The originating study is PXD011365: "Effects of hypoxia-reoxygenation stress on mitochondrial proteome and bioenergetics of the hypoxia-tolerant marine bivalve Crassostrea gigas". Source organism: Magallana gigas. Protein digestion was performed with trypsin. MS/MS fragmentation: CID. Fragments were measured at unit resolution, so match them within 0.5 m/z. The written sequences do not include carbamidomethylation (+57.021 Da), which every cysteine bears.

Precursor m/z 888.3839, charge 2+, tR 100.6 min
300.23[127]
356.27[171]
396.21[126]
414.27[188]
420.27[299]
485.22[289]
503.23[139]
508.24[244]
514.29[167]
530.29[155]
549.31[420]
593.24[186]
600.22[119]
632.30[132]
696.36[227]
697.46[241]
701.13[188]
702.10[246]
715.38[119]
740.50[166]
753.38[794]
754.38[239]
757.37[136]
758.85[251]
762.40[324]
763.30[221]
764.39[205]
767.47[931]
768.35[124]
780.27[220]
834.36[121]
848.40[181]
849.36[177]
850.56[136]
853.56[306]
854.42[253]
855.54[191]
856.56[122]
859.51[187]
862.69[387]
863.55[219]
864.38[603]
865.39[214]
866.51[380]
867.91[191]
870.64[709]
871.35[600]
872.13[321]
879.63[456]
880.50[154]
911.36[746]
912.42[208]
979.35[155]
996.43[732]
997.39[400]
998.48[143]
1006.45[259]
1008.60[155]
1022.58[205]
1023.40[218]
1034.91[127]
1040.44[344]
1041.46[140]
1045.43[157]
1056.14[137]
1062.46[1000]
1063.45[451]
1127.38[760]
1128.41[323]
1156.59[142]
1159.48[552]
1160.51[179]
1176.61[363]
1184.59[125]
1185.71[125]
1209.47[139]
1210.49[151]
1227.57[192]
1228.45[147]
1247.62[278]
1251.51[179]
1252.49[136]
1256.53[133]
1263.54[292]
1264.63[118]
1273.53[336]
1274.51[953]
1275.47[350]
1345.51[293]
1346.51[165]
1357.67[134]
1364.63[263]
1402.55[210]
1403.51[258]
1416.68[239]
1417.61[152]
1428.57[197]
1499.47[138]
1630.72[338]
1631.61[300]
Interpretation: EIMENYDQGFECLK
Confidence: 0.99
Alternative assignments: none
Error: -0.5 ppm | Intensity explained: 29% | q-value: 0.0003 | Precursor neutral mass: 1774.753 Da
Labelled peaks:
420.27  y3
485.22  b4-18
503.23  b4
549.31  y4
600.22  b5-17
696.36  y5
753.38  y6
754.38  y6 isotope
767.47  y12^2
780.27  b6
879.63  precursor-18^2
996.43  y8
997.39  y8 isotope
1006.45  b8-17
1023.40  b8
1159.48  y9
1160.51  y9 isotope
1209.47  b10-18
1210.49  b10-17
1227.57  b10
1228.45  b10 isotope
1256.53  y10-17
1273.53  y10
1402.55  y11
1499.47  b12-17